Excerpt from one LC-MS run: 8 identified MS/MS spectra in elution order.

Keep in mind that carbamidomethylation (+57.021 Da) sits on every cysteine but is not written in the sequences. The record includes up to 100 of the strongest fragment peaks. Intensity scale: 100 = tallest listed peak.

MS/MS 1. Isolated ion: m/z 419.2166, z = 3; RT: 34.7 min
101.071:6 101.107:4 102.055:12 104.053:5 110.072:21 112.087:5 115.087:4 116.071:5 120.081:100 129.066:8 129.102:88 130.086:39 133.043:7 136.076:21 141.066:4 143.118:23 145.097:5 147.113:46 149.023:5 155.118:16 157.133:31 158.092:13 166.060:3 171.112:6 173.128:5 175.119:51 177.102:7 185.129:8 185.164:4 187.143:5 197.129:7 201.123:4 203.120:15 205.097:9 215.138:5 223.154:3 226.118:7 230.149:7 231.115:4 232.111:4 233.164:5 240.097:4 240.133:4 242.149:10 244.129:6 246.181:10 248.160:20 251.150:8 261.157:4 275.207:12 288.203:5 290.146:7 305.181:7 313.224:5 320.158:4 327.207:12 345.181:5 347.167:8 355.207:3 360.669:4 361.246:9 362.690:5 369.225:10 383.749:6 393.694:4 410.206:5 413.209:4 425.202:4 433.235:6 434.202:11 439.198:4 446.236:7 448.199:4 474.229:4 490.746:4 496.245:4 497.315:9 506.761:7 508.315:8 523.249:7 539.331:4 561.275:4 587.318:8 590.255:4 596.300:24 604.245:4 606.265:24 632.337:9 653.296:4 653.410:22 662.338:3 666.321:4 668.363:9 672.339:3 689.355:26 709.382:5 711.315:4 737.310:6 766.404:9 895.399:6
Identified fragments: 147.113 = y1 +K, 248.160 = y2 +T, 361.246 = y3 +I, 508.315 = y4 +F, 305.181 = y5²⁺ +T, 506.761 = y8²⁺ +KDC, 244.129 = b2 +DK, 895.399 = b7, 448.199 = b7²⁺, 129.102 = y1-H2O, 130.086 = y1-NH3, 230.149 = y2-H2O, 116.071 = y2-NH3²⁺, 434.202 = y7-NH3²⁺, 226.118 = b2-H2O, 439.198 = b7-H2O²⁺, 413.209 = parent-H2O³⁺, 101.107 = imm. K, 120.081 = imm. F, 133.043 = imm. C(cam)
Assignment: DKKDCTFITK (near certain)
Theoretical neutral mass: 1254.6278 Da
Intensity explained: 36%
Bonds covered: 6 of 9
From protein: Dipeptidyl peptidase 4 (Dpp4, P28843)
Position in protein: 384-393
Probable second peptide in the scan: AIGVKPPR (2+, m/z 419.27): 175.119 = y1, 185.129 = b2, 242.149 = b3, 369.225 = y3, 497.315 = y4, 653.410 = y6

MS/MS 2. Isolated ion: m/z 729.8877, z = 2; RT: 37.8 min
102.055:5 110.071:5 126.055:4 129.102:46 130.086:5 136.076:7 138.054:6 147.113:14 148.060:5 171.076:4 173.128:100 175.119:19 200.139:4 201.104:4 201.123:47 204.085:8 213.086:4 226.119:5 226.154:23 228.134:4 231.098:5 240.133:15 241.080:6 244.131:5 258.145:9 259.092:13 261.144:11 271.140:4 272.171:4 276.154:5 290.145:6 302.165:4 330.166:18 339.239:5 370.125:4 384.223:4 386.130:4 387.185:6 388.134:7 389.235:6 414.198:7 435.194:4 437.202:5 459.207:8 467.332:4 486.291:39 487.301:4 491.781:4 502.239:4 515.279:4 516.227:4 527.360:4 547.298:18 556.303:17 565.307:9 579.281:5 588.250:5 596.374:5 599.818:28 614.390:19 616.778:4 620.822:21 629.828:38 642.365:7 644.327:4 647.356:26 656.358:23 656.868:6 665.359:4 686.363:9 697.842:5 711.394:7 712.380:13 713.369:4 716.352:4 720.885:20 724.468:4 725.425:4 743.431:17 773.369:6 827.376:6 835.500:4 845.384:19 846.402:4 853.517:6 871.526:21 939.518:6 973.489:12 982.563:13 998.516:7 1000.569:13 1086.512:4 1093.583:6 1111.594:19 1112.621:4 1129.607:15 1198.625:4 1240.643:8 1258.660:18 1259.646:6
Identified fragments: 148.060 = y1 +E, 261.144 = y2 +L, 389.235 = y3 +K, 486.291 = y4 +P, 614.390 = y5 +K, 743.431 = y6 +E, 871.526 = y7 +K, 1000.569 = y8 +E, 1129.607 = y9 +E, 565.307 = y9²⁺, 1258.660 = y10 +E, 629.828 = y10²⁺, 686.363 = y11²⁺ +I, 201.123 = b2 +SI, 330.166 = b3 +E, 459.207 = b4 +E, 588.250 = b5 +E, 716.352 = b6 +K, 845.384 = b7 +E, 973.489 = b8 +K, 1198.625 = b10 +PK, 599.818 = b10²⁺, 656.358 = b11²⁺ +L, 596.374 = y5-H2O, 725.425 = y6-H2O, 853.517 = y7-H2O, 982.563 = y8-H2O, 491.781 = y8-H2O²⁺, 1111.594 = y9-H2O, 556.303 = y9-H2O²⁺, 1240.643 = y10-H2O, 620.822 = y10-H2O²⁺, 827.376 = b7-H2O, 414.198 = b7-H2O²⁺, 647.356 = b11-H2O²⁺, 173.128 = a2, 302.165 = a3, 720.885 = parent-H2O²⁺, 226.154 = int(KP), 231.098 = int(EE-CO), 240.133 = int(EK-H2O), 241.080 = int(EE-H2O), 258.145 = int(EK), 259.092 = int(EE), 339.239 = int(PKL), 370.125 = int(EEE-H2O), 387.185 = int(EEK), 388.134 = int(EEE), 467.332 = int(KPKL), 515.279 = int(EKEK), 516.227 = int(EEEK), 102.055 = imm. E
Assignment: SIEEEKEKPKLE (near certain)
Theoretical neutral mass: 1457.7613 Da
Intensity explained: 71%
Bonds covered: 11 of 11
From protein: Androgen-induced gene 1 protein (Aig1, Q9D8B1)
Position in protein: 227-238

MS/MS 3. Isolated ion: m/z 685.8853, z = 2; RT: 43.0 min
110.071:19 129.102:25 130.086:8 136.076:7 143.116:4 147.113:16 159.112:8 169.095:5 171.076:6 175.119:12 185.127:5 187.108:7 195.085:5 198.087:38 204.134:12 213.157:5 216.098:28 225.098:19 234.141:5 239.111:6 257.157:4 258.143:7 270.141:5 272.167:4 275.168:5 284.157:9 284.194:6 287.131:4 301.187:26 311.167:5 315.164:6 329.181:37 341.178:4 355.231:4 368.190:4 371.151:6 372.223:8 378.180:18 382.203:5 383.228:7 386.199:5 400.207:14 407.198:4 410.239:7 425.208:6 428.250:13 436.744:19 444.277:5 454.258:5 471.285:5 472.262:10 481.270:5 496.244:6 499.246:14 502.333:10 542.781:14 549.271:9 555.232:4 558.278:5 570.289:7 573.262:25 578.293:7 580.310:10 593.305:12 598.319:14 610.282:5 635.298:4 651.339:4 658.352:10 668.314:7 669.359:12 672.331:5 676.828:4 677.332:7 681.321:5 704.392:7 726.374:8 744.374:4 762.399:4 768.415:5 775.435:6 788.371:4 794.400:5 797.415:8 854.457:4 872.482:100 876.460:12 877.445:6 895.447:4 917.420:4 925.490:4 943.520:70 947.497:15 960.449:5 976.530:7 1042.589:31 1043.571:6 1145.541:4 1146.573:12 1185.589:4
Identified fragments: 147.113 = y1 +K, 275.168 = y2 +Q, 502.333 = y4 +KV, 704.392 = y6 +SD, 775.435 = y7 +A, 872.482 = y8 +P, 436.744 = y8²⁺, 943.520 = y9 +A, 472.262 = y9²⁺, 1042.589 = y10 +V, 216.098 = b3 +GSA, 329.181 = b4 +L, 428.250 = b5 +V, 129.102 = y1-H2O, 130.086 = y1-NH3, 258.143 = y2-NH3, 198.087 = b3-H2O, 311.167 = b4-H2O, 410.239 = b5-H2O, 301.187 = a4, 169.095 = int(AP), 185.127 = int(AL), 213.157 = int(LV), 284.194 = int(ALV), 355.231 = int(ALVA), 598.319 = int(PASDKV)
Assignment: GSALVAPASDKVQK (near certain)
Theoretical neutral mass: 1369.7565 Da
Intensity explained: 48%
Bonds covered: 9 of 13
From protein: Vitamin K-dependent gamma-carboxylase (Ggcx, Q9QYC7)
Position in protein: 6-19

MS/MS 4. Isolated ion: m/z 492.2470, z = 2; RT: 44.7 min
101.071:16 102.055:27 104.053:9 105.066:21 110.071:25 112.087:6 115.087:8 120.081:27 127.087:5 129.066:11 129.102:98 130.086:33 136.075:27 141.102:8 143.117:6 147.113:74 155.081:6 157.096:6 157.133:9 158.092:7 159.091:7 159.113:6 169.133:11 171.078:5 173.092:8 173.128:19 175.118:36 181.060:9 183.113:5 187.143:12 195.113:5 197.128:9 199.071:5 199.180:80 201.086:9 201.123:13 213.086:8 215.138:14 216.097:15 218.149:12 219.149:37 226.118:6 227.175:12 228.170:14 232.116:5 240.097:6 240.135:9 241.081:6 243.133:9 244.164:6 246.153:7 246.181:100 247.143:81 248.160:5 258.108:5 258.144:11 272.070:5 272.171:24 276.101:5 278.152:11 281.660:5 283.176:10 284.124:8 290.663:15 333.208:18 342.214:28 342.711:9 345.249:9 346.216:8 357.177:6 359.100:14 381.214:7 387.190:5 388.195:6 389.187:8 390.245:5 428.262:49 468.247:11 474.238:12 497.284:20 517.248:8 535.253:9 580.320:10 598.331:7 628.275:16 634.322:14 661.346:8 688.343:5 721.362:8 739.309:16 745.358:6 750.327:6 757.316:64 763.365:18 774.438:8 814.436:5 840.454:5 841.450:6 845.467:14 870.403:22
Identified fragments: 147.113 = y1 +K, 218.149 = y2 +A, 381.214 = y3 +Y, 468.247 = y4 +S, 628.275 = y5 +C, 757.316 = y6 +E, 870.403 = y7 +I, 227.175 = b2 +LI, 129.102 = y1-H2O, 130.086 = y1-NH3, 201.123 = y2-NH3, 739.309 = y6-H2O, 199.180 = a2, 102.055 = imm. E, 136.075 = imm. Y
Assignment: LIECSYAK (near certain)
Theoretical neutral mass: 982.4794 Da
Intensity explained: 32%
Bonds covered: 7 of 7
From protein: Polypeptide N-acetylgalactosaminyltransferase 18 (Galnt18, Q8K1B9)
Position in protein: 555-562

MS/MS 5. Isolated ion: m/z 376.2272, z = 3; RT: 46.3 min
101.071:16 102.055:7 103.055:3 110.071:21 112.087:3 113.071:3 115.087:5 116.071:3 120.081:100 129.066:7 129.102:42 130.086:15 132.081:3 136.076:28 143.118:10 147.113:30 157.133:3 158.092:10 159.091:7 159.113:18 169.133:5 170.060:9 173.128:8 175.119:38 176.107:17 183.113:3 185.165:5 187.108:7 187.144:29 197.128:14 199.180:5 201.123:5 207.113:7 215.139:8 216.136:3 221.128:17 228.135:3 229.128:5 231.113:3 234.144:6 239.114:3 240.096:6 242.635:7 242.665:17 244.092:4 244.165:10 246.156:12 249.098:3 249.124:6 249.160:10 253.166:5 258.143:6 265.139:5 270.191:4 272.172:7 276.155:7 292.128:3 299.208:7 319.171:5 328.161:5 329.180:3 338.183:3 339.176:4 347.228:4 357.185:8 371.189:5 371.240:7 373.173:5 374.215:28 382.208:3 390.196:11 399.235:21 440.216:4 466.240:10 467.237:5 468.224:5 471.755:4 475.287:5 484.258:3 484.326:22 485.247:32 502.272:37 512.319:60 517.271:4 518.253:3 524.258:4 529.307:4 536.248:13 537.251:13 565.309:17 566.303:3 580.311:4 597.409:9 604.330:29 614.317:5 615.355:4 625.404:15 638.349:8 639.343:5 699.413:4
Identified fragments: 175.119 = y1 +R, 246.156 = y2 +A, 374.215 = y3 +Q, 502.272 = y4 +Q, 615.355 = y5 +I, 270.191 = b2 +IR, 399.235 = b3 +E, 512.319 = b4 +L, 625.404 = b5 +I, 158.092 = y1-NH3, 229.128 = y2-NH3, 357.185 = y3-NH3, 485.247 = y4-NH3, 253.166 = b2-NH3, 382.208 = b3-NH3, 371.240 = a3, 484.326 = a4, 597.409 = a5, 328.161 = int(QQA), 101.071 = imm. Q, 102.055 = imm. E, 112.087 = imm. R-NH3
Assignment: IRELIQQAR (near certain)
Theoretical neutral mass: 1125.6618 Da
Intensity explained: 32%
Bonds covered: 7 of 8
From protein: Laminin subunit alpha-3 (Lama3, Q61789)
Position in protein: 2369-2377

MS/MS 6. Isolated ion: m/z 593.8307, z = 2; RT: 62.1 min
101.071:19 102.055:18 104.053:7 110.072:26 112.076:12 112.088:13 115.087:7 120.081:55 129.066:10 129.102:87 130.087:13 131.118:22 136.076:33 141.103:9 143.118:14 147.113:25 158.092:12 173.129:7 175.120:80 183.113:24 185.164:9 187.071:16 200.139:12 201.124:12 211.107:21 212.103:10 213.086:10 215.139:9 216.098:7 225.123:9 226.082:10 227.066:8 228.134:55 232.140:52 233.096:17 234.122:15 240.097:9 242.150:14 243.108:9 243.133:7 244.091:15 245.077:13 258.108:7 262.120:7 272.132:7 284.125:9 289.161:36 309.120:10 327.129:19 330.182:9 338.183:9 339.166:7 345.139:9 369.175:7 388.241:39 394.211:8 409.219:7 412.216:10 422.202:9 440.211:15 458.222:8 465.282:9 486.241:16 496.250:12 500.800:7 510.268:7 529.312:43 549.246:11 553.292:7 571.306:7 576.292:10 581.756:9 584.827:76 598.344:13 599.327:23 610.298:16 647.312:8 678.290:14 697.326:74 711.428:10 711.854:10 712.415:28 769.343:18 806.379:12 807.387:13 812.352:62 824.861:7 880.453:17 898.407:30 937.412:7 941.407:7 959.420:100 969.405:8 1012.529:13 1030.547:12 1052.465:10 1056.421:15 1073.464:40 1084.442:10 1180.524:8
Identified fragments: 175.120 = y1 +R, 388.241 = y3 +GR, 465.282 = y8²⁺, 500.800 = y9²⁺ +A, 529.312 = y10²⁺ +G, 187.071 = b2 +EG, 258.108 = b3 +A, 345.139 = b4 +S, 458.222 = b5 +I, 571.306 = b6 +L, 1012.529 = b10, 158.092 = y1-NH3, 486.241 = y4-NH3, 598.344 = y5-H2O, 599.327 = y5-NH3, 711.428 = y6-H2O, 712.415 = y6-NH3, 240.097 = b3-H2O, 327.129 = b4-H2O, 440.211 = b5-H2O, 553.292 = b6-H2O, 102.055 = a1, 584.827 = parent-H2O²⁺, 216.098 = int(GAS), 112.088 = imm. R-NH3
Assignment: EGASILLDGRR (near certain)
Theoretical neutral mass: 1185.6466 Da
Intensity explained: 27%
Bonds covered: 8 of 10
From protein: Methylmalonate-semialdehyde/malonate-semialdehyde dehydrogenase [acylating], mitochondrial (Aldh6a1, Q9EQ20)
Position in protein: 377-387
Probable second peptide in the scan: INFDSNSAYR (2+, m/z 593.78): 228.134 = b2, 338.183 = y2, 409.219 = y3, 496.250 = y4, 610.298 = y5, 697.326 = y6, 812.352 = y7, 959.420 = y8, 1073.464 = y9

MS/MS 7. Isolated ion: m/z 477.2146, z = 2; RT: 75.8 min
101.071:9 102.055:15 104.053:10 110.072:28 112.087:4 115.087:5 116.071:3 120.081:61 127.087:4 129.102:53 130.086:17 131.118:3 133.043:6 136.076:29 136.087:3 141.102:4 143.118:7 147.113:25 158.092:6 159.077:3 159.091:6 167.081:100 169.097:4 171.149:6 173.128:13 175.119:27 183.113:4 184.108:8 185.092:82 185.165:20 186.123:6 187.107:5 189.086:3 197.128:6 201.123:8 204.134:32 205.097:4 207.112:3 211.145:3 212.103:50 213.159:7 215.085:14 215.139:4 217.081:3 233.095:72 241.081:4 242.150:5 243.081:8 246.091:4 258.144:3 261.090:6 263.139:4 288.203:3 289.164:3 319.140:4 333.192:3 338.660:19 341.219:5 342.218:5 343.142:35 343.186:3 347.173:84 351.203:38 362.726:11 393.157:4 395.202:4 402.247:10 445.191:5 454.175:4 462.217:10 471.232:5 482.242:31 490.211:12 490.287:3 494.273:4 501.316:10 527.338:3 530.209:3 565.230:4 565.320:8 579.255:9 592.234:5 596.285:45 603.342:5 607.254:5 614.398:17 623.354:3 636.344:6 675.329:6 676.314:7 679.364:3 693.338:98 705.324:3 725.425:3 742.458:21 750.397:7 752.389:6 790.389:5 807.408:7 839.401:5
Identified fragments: 147.113 = y1 +K, 204.134 = y2 +G, 351.203 = y3 +F, 482.242 = y4 +M, 596.285 = y5 +N, 693.338 = y6 +P, 347.173 = y6²⁺, 261.090 = b2 +EM, 129.102 = y1-H2O, 130.086 = y1-NH3, 186.123 = y2-H2O, 187.107 = y2-NH3, 333.192 = y3-H2O, 579.255 = y5-NH3, 676.314 = y6-NH3, 338.660 = y6-NH3²⁺, 243.081 = b2-H2O, 454.175 = b4-H2O, 102.055 = a1, 233.095 = a2, 184.108 = int(PN-CO), 205.097 = int(FG), 212.103 = int(PN), 246.091 = int(NM), 343.142 = int(MPN), 393.157 = int(NMF), 490.211 = int(PNMF), 104.053 = imm. M, 120.081 = imm. F
Assignment: EMPNMFGK (near certain)
Theoretical neutral mass: 952.4147 Da
Intensity explained: 54%
Bonds covered: 6 of 7
From protein: EH domain-containing protein 4 (Ehd4, Q9EQP2)
Position in protein: 320-327

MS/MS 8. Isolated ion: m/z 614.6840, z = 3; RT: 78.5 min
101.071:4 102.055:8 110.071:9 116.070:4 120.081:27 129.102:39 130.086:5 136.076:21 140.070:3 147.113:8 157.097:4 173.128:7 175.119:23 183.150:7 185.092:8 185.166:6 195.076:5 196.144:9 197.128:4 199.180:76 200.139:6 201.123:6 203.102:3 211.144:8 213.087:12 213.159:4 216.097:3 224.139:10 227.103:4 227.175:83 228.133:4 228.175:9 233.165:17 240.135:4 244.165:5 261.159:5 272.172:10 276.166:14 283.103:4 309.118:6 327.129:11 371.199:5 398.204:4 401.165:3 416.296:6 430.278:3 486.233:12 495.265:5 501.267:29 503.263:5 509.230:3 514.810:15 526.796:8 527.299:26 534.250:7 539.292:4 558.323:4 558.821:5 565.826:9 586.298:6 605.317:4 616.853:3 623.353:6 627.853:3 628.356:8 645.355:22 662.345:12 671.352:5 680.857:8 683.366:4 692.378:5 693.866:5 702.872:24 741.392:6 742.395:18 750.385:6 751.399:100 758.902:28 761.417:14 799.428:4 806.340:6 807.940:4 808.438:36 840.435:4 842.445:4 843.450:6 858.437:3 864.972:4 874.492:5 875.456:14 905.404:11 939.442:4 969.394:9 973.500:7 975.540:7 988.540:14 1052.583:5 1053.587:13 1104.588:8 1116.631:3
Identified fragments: 175.119 = y1 +R, 416.296 = y3 +IK, 761.417 = y6 +TED, 875.456 = y7 +N, 988.540 = y8 +L, 1116.631 = y9 +K, 558.821 = y9²⁺, 680.857 = y11²⁺ +DE, 758.902 = y13²⁺ +GV, 808.438 = y14²⁺ +V, 539.292 = y14³⁺, 864.972 = y15²⁺ +L, 227.175 = b2 +LL, 200.139 = y3-NH3²⁺, 858.437 = y7-NH3, 750.385 = y13-NH3²⁺, 799.428 = y14-H2O²⁺, 199.180 = a2, 401.165 = int(GVDE), 102.055 = imm. E
Assignment: LLVGVDEKLNTEDIKR (near certain)
Theoretical neutral mass: 1841.0258 Da
Intensity explained: 31%
Bonds covered: 10 of 15
From protein: ATP-citrate synthase (Acly, Q91V92)
Position in protein: 152-167

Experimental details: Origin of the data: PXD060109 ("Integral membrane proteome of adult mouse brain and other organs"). Sample origin: Mus musculus. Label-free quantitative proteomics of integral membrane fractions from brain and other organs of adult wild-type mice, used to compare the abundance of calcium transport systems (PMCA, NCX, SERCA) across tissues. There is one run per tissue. Conditions of this sample: genotype: wild type; material: lung; extract: integral membrane fraction (carbonate-extracted); time: adult. The digestion used trypsin.